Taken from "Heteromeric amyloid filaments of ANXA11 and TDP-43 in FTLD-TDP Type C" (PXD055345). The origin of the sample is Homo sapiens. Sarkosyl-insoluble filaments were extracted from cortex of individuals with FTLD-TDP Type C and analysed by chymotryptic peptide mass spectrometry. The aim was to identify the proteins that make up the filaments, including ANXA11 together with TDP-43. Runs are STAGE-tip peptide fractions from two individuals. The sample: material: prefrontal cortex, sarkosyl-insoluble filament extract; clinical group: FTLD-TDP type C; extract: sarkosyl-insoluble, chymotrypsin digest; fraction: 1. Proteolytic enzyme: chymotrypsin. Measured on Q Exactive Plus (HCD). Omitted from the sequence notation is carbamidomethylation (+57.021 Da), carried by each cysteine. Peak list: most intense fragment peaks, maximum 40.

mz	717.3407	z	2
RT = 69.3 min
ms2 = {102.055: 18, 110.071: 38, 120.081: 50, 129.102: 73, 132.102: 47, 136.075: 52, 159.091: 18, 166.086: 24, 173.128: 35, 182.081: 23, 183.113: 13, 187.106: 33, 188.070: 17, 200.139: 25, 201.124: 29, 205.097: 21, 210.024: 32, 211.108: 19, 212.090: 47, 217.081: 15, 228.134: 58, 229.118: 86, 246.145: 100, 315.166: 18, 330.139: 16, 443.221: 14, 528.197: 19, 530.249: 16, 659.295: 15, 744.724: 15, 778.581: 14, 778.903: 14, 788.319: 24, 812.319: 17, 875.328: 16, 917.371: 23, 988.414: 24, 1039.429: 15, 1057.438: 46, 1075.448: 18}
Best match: LSGGQSEEEASINL
Match confidence: firm
Mods: none | Calculated monoisotopic mass: 1432.6682 Da | Matched intensity: 49% | Bonds covered: 10 of 13 | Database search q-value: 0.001 | Species: Homo sapiens
Fragment assignments: y1 = 132.102, y2 = 246.145, b2 = 201.124, b4 = 315.166, b5 = 443.221, b6 = 530.249, b7 = 659.295, b9 = 917.371, b10 = 988.414, b11 = 1075.448, y2-18 = 228.134, y2-17 = 229.118, b2-18 = 183.113, b11-18 = 1057.438, a2 = 173.128, int(SE) = 217.081, int(SGGQ) = 330.139, imm. E = 102.055